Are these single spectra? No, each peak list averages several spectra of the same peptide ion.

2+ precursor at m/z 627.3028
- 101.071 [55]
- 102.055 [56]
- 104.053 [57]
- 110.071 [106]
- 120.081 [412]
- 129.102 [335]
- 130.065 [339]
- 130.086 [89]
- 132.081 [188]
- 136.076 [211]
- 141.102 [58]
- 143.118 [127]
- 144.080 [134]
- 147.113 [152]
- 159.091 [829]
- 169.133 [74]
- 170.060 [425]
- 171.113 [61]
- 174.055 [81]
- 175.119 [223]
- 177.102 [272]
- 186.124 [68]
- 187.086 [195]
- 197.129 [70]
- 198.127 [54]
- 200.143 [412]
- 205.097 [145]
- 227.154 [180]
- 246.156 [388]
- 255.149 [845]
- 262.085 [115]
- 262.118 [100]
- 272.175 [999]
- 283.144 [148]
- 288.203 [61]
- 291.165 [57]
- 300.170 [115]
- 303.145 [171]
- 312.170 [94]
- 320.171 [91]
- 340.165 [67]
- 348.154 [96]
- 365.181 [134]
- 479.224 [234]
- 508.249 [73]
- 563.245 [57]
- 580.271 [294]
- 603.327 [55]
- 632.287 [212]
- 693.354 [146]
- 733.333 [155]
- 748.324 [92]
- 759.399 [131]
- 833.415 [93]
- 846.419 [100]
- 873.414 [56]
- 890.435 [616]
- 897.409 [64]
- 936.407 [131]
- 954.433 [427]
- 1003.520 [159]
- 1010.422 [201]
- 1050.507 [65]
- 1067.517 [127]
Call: WLGGM[+15.9949]LTNWK[+31.9898] - confident, 99%
Mods: oxidation on M5 and dioxidation on K10; Chemical formula: C57H84N14O16S; Calculated mass: 1252.5910 Da; Intensity explained: 37%; Bonds covered: 7 of 9; Source protein: Small ribosomal subunit protein uS2 (rpsB, P0A7V0); Protein positions: 96-105; Organism: Escherichia coli; Order not fixed by the main ion series: G4-M5, W9-K10
Fragment assignments:
y2: 365.181
y3: 479.224
y4: 580.271
y5: 693.354
y7: 897.409
y8: 954.433
y9: 1067.517
b2: 300.170
y2-17: 348.154
y4-17: 563.245
y7-64: 833.415
y8-64: 890.435
y9-64: 1003.520
a2: 272.175
int(GGM[+15.9949]): 262.085
immonium M: 104.053
immonium W: 159.091

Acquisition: The specimen is from Escherichia coli. Dissociation method: HCD.